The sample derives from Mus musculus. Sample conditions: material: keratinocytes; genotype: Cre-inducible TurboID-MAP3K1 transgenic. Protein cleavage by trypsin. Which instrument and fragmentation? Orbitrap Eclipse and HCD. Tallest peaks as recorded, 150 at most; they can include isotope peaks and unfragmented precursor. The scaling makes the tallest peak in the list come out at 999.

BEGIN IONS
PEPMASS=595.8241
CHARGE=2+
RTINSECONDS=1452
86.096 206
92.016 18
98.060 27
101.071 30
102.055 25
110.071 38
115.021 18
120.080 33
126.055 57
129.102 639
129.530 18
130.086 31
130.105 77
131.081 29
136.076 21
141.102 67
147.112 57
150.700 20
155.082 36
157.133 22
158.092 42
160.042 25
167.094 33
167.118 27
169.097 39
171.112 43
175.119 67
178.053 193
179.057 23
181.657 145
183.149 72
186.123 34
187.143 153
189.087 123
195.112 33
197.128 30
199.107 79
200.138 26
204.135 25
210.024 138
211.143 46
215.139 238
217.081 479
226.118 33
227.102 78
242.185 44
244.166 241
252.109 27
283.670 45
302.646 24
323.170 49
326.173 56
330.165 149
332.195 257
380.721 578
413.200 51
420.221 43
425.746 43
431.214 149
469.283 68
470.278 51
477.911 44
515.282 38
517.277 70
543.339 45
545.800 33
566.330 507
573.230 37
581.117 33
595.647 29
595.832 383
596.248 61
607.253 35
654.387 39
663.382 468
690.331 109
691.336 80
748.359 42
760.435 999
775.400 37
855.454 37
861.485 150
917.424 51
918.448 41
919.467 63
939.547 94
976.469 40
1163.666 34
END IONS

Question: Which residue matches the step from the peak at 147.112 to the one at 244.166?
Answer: The gap comes to 97.054. The residue that fits is proline (P), residue mass 97.053.

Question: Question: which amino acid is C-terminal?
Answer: That is lysine (K).

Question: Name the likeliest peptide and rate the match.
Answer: SEITPPPPQPK (firm)

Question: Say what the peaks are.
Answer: 86.096 imm(L/I), 101.071 imm(Q), 102.055 imm(E), 129.102 y1-H2O, 130.086 y1-NH3, 130.105 y1-H2O 13C, 147.112 y1, 167.118 internal-PP-CO, 171.112 internal-TP-CO, 187.143 internal-IT-CO, 189.087 a2, 195.112 internal-PP, 197.128 internal-IT-H2O, 199.107 internal-TP, 215.139 internal-IT, 217.081 b2, 226.118 internal-PQ, 244.166 y2, 283.670 y5 2+, 323.170 internal-PPQ, 330.165 b3, 332.195 y6 2+, 380.721 y7 2+, 413.200 b4-H2O, 420.221 internal-PPPQ, 431.214 b4, 517.277 internal-PPPPQ, 566.330 y5, 663.382 y6, 760.435 y7, 861.485 y8

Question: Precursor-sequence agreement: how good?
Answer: We calculate m/z 595.8244, so the error is -0.5 ppm.

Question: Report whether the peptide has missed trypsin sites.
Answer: None present.

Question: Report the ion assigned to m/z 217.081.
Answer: m/z 217.081 = b2; the first 2 residues (SE), charge 1+.

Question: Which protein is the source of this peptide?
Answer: Lipoamide acyltransferase component of branched-chain alpha-keto acid dehydrogenase complex, mitochondrial (Dbt, P53395), residues 223 to 233.